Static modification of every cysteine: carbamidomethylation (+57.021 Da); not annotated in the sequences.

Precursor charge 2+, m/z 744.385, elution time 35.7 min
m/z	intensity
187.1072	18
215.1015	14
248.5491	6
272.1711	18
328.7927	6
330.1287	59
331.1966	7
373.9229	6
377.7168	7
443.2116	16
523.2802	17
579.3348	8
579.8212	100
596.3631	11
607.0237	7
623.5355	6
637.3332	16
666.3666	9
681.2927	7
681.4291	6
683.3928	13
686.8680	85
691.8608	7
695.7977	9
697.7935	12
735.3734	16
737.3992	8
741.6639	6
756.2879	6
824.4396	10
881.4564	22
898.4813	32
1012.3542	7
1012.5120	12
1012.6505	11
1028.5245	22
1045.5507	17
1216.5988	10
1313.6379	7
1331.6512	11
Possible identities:
#1 DVDLFGSASPARPR | high
PTMs: none | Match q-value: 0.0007 | Source protein: Nucleoporin NUP188 (NUP188, G0SFH5) | Species: Chaetomium thermophilum | Observed mass: 1486.755 Da
Assignments:
- 187.1072: a2
- 215.1015: b2
- 272.1711: y2
- 330.1287: b3
- 377.7168: y7^2
- 443.2116: b4
- 523.2802: y10^2
- 579.3348: y5-NH3
- 579.8212: y11^2
- 596.3631: y5
- 637.3332: y12^2
- 666.3666: y6-NH3
- 683.3928: y6
- 686.8680: y13^2
- 735.3734: precursor-H2O^2
- 737.3992: y7-NH3
- 824.4396: y8-NH3
- 881.4564: y9-NH3
- 898.4813: y9
- 1028.5245: y10-NH3
- 1045.5507: y10
- 1216.5988: b12
- 1313.6379: b13

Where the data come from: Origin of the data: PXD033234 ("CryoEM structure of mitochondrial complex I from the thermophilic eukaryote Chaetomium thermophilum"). Sample source (organism): Thermochaetoides thermophila. The sample: material: purified mitochondrial complex I. Digestion of the proteins employed trypsin. Acquisition: HCD on Orbitrap Fusion Lumos.